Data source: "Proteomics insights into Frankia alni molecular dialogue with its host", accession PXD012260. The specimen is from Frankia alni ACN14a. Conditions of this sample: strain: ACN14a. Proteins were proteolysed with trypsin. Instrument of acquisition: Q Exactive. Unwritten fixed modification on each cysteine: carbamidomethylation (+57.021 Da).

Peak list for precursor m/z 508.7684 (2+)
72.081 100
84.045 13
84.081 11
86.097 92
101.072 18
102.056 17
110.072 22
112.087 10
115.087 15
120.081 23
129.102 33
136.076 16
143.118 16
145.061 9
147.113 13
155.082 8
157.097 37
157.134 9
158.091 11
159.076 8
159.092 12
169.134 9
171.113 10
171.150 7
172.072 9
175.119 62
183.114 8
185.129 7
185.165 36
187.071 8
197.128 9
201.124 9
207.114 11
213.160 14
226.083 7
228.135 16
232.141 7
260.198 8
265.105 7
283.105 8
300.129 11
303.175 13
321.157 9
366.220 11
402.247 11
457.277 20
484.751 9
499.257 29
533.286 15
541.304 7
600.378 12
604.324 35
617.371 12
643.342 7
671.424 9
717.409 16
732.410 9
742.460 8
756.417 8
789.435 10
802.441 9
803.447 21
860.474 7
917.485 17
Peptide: GNQLAMVAGR [99%]
Molecular formula: C41H73N15O13S | Calculated monoisotopic mass: 1015.5233 Da | Precursor mass error: -1.0 ppm | Protein: Diaminobutyrate--2-oxoglutarate transaminase (FRAAL6421, Q0RBY6) | Location: 335-344 | Taxon: Frankia alni | Observed mass: 1015.522 Da
Identified fragments:
m/z 72.081: Imm-V
m/z 84.045: Imm-Q-NH3
m/z 86.097: Imm-L/I
m/z 101.072: Imm-Q
m/z 112.087: Imm-R-NH3
m/z 158.091: y1-NH3
m/z 172.072: b2
m/z 175.119: y1
m/z 228.135: internal-VAG
m/z 232.141: y2
m/z 283.105: b3-NH3
m/z 300.129: b3
m/z 303.175: y3
m/z 402.247: y4
m/z 533.286: y5
m/z 604.324: y6
m/z 717.409: y7